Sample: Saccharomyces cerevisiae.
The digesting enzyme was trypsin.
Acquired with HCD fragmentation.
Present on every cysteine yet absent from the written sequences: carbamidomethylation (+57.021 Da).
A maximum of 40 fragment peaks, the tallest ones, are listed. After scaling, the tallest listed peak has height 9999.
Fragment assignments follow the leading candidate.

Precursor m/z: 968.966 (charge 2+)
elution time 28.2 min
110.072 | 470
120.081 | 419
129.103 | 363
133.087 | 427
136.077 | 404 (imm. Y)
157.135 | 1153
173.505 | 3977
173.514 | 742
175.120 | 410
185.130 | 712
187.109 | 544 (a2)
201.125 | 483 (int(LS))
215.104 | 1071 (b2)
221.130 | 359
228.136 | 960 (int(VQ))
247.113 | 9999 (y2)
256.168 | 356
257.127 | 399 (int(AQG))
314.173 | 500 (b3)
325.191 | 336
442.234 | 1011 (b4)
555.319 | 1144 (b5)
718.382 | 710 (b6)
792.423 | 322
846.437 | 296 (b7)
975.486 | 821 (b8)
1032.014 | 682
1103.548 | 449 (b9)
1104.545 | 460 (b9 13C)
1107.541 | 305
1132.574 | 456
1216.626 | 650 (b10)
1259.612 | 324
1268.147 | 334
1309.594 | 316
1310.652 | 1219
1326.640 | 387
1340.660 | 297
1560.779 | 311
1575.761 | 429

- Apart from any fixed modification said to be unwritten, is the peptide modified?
  No, none.

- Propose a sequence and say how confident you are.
  #1 DVVQLYQEQLSAQGMPM (prob. 0.99)